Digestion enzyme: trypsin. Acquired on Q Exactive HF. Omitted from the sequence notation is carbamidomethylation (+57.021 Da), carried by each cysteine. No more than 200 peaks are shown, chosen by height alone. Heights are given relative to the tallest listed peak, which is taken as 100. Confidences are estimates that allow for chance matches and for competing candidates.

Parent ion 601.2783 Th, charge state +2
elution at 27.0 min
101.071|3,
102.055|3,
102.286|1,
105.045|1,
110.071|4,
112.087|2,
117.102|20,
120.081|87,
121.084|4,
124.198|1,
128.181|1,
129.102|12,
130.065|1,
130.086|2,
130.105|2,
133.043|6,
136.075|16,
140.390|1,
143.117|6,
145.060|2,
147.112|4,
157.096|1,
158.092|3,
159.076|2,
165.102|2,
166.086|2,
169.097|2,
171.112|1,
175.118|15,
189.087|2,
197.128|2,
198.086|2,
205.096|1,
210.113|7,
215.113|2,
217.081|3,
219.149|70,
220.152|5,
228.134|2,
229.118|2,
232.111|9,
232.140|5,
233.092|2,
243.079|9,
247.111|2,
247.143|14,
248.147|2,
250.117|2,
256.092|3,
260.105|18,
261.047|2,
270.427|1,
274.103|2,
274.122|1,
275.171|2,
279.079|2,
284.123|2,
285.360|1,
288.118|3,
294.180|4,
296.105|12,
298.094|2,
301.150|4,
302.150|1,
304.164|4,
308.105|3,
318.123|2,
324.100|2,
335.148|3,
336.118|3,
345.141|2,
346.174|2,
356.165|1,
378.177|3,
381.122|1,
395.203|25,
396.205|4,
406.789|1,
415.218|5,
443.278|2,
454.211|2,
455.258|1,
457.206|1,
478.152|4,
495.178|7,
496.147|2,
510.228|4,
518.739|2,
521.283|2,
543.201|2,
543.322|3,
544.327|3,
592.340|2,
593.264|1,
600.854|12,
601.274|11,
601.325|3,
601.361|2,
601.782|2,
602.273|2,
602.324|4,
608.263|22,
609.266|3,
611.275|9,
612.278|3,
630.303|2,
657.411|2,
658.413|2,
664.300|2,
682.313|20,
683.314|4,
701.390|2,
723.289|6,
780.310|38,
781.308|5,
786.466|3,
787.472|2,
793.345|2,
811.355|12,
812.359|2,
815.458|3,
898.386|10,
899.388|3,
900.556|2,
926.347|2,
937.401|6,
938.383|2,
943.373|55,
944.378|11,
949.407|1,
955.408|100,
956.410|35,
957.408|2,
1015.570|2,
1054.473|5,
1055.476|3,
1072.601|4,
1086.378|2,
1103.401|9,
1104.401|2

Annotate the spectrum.
ion	m/z
immonium E	102.055
immonium R-NH3	112.087
immonium F	120.081
immonium F 13C	121.084
internal-VG-CO	129.102
internal-VG-CO 13C	130.105
immonium Y	136.075
internal-GS	145.060
internal-VG	157.096
y_1-NH3	158.092
y_1	175.118
internal-SE-CO	189.087
y_2-NH3	215.113
internal-SE	217.081
a_2	219.149
a_2 13C	220.152
y_2	232.140
b_2	247.143
b_2 13C	248.147
internal-GSE-H2O	256.092
internal-GSE	274.103
internal-SEA	288.118
b_3	304.164
internal-DYG	336.118
internal-GSEA	345.141
y_3-NH3	378.177
y_3	395.203
y_3 13C	396.205
y_4	510.228
y_10-H2O^2	518.739
y_5-H2O	593.264
precursor^2	601.274
y_5	611.275
y_5 13C	612.278
y_6-H2O	664.300
y_6	682.313
y_6 13C	683.314
y_7-H2O	793.345
y_7	811.355
y_7 13C	812.359
y_8	898.386
y_8 13C	899.388
y_9-H2O	937.401
y_9-NH3	938.383
y_9	955.408
y_9 13C	956.410
y_9 13C2	957.408
y_10	1054.473
y_10 13C	1055.476

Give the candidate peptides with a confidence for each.
FVGSEATDYGR
Match confidence: confident

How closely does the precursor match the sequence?
m/z calculated: 601.2778. Resulting error: +0.8 ppm.

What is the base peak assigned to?
It is y_9 at m/z 955.408: the last 9 residues (GSEATDYGR), charge 1+.

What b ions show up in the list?
b2 and b3.

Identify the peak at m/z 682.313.
The peak at m/z 682.313 is the ion y_6, which here means the last 6 residues (ATDYGR), charge 1+.